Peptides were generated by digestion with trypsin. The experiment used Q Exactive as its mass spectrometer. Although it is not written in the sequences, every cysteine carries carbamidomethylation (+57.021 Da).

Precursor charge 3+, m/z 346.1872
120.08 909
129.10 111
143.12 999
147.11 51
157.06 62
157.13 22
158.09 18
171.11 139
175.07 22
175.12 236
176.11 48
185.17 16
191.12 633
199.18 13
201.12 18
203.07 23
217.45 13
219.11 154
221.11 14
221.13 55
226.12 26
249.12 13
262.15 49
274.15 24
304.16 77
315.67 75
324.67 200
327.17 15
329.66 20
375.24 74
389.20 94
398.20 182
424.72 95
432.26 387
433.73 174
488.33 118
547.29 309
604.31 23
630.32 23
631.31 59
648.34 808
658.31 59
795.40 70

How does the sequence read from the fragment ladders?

Precursor: m/z 346.1872; charge: 3+; neutral mass: 1035.540 Da.

Reading from the C-terminal end, the y series starts at water plus a proton (19.018):
y1 175.12: +156.10 = R
y2 304.16: +129.04 = E
y3 432.26: +128.10 = K
y4 547.29: +115.03 = D
y5 648.34: +101.05 = T
y6 795.40: +147.06 = F
Last y -> MH+ (whole peptide): 241.15 = a mass that would fit L/I + Q

Result: [241.15]FTDKER, incomplete where a mass is shown.

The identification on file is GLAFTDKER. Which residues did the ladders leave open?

241.15 Da is GLA, whose residues add up to 241.143.
Total: 1035.535 Da calculated, 1035.540 Da from the precursor.

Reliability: firm, 99%
Fragment matches:
imm F	120.08
a2	143.12
y1-NH3	158.09
b2	171.11
y1	175.12
int(AF-CO)	191.12
int(AF)	219.11
int(FT-CO)	221.13
int(FT)	249.12
y4^2+	274.15
y2	304.16
y5-H2O^2+	315.67
y5^2+	324.67
y6-H2O^2+	389.20
y6^2+	398.20
y7-H2O^2+	424.72
y3	432.26
y7^2+	433.73
y4	547.29
y5-H2O	630.32
y5-NH3	631.31
y5	648.34
y6	795.40